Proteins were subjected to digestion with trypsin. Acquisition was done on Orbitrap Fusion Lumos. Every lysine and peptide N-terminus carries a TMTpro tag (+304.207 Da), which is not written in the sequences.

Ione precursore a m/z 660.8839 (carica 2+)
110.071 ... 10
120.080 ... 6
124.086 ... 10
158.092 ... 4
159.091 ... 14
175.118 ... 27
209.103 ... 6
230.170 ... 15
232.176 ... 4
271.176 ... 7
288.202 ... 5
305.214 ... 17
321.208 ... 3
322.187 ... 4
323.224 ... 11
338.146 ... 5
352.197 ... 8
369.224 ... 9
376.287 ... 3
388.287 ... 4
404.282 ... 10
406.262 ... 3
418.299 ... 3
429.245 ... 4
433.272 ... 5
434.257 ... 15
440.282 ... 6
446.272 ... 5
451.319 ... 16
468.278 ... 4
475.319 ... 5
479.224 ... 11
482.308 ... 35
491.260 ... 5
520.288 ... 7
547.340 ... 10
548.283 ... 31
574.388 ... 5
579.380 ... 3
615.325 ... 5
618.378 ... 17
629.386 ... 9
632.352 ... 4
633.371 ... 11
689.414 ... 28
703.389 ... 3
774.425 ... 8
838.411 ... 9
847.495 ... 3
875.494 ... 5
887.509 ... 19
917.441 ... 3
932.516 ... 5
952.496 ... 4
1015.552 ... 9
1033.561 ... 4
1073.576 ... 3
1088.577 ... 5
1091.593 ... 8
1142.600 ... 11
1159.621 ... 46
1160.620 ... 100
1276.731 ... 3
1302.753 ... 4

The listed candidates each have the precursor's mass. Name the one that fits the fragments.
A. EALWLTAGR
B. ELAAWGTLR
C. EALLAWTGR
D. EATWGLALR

(B)
b and y ions matched in the spectrum: 6 for A, 15 for B, 6 for C and 5 for D.

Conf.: confident
Fragment annotation: 158.092 (y1-NH3), 159.091 (immonium W), 175.118 (y1), 271.176 (y2-NH3), 288.202 (y2), 305.214 (whole tag), 352.197 (y6++), 406.262 (a1), 429.245 (y4-NH3), 434.257 (b1), 446.272 (y4), 547.340 (b2), 615.325 (y5-NH3), 618.378 (b3), 632.352 (y5), 689.414 (b4), 703.389 (y6), 774.425 (y7), 847.495 (a5), 875.494 (b5), 887.509 (y8), 932.516 (b6), 1015.552 (b7-H2O), 1033.561 (b7)